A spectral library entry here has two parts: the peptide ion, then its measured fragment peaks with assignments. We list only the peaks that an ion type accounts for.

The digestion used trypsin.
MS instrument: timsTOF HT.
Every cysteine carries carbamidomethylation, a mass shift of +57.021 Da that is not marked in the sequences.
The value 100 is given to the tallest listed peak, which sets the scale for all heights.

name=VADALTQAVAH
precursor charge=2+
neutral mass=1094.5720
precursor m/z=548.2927
  Peak m/z  INTENSITY Annotation
================================
    86.094          5 immonium L/I
   209.104          7    y2-H2O+
   227.113        100        y2+
   242.148          7 internal AVA
   286.139         85        b3+
   300.152         22 internal DAL
   326.176         16        y3+
   357.178         12        b4+
   397.211         21   y8-NH3++
   401.204          6 internal DALT
   508.249         11    y5-NH3+
   525.272          4        y5+
Estimated probability: 98%